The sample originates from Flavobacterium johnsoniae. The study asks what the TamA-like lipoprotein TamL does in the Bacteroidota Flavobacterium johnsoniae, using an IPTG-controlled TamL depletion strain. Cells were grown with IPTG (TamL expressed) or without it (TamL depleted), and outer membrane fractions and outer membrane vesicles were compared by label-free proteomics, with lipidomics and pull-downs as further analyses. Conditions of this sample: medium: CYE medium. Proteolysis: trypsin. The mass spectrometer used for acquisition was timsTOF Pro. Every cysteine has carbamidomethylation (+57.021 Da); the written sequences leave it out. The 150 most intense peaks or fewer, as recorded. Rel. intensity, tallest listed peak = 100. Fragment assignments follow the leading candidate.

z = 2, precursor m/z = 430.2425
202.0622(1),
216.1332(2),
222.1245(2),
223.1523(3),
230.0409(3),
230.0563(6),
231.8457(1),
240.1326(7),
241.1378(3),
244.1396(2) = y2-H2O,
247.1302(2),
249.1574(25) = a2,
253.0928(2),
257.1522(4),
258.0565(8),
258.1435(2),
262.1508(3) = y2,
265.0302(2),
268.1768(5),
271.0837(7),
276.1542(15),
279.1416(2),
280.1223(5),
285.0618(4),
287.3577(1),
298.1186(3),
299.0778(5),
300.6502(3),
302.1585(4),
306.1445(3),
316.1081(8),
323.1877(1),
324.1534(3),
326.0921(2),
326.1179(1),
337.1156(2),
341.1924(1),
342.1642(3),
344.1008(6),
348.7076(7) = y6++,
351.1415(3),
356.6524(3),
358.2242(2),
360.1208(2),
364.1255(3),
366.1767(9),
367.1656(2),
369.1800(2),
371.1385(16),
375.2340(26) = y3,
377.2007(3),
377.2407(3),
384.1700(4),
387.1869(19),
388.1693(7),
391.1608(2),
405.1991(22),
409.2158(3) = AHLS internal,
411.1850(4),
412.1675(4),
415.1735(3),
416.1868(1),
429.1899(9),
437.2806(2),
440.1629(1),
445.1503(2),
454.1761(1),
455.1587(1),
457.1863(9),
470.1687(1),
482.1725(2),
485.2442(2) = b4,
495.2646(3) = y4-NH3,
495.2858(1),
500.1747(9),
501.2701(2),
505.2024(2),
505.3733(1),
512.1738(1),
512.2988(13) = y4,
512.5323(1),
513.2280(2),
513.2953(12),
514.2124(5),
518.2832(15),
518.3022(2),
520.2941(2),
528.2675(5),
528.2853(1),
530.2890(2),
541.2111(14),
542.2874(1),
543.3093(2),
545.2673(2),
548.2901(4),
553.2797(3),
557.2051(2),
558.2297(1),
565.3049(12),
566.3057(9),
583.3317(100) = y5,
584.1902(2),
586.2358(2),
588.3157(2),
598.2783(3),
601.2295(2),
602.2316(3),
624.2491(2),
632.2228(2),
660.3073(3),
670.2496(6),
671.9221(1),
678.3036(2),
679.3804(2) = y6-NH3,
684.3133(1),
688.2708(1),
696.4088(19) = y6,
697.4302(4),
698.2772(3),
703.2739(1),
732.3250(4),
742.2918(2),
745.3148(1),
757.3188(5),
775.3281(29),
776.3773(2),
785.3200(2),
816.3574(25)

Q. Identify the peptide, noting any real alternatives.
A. YIAHLSR
Estimated confidence: firm, 98%
Could also be: -

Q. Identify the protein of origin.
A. TonB-dependent receptor (BKM63_07530, A0A1J7CMA9), residues 708 to 714 (other genes whose proteins hold it: 1).